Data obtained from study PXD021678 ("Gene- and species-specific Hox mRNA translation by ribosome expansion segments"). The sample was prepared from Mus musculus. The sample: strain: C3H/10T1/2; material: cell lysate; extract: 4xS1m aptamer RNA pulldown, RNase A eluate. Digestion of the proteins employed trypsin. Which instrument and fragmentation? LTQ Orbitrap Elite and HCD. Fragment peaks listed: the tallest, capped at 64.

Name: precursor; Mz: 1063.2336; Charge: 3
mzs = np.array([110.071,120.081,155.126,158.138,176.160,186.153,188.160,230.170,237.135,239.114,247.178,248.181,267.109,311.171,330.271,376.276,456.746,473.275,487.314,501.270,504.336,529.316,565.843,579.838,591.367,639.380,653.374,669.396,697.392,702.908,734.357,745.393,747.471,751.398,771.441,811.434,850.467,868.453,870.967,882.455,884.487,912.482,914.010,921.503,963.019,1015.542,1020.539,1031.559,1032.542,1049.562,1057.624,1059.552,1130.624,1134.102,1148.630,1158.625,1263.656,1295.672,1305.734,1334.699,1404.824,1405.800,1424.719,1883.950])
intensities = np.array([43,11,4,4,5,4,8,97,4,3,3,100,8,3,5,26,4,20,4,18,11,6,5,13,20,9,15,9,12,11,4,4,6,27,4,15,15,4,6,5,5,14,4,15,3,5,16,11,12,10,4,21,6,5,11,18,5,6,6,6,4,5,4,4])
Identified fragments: no assignments
Candidates, best first: unidentified